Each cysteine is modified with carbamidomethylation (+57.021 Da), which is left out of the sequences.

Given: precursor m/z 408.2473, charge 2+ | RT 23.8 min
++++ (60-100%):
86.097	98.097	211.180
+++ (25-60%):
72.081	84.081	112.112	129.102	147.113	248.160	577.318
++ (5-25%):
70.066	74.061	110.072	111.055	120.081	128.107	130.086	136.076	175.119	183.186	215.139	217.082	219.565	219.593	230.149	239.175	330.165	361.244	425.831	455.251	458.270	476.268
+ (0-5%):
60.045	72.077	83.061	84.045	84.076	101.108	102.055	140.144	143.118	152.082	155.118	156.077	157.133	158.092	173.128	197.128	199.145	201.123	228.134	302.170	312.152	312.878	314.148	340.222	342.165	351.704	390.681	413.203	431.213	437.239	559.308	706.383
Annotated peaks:
147.113	y1
248.160	y2
361.244	y3
476.268	y4
577.318	y5
239.175	b2
340.222	b3
455.251	b4
129.102	y1-H2O
130.086	y1-NH3
230.149	y2-H2O
559.308	y5-H2O
437.239	b4-H2O
112.112	a1
211.180	a2
173.128	internal VT-CO
197.128	internal LT-H2O
201.123	internal VT
215.139	internal LT
217.082	internal TD
330.165	internal TDL
431.213	internal TDLT
72.081	immonium V
74.061	immonium T
84.081	immonium K-NH3
86.097	immonium L/I
101.108	immonium K
Proposed peptides:
1) (+26)-LVTDLTK (85%)
PTMs: an acetaldehyde adduct on the N-terminus; Calculated monoisotopic mass: 814.4800 Da; Intensity explained: 66%; Backbone bonds with an ion: 5 of 6; Neutral mass: 814.480 Da; Order not fixed by the main ion series: L1-V2

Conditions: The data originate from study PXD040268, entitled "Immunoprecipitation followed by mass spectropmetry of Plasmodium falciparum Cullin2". Taxonomy: Plasmodium falciparum 3D7. The sample: material: asexual blood-stage parasites (saponin-isolated); genotype: PfCullin-2-cDDHA knock-in (HA-tagged); treatment: bait PfCullin-2-HA; extract: anti-HA immunoprecipitate. The digesting enzyme was trypsin. Instrument: Q Exactive HF, HCD.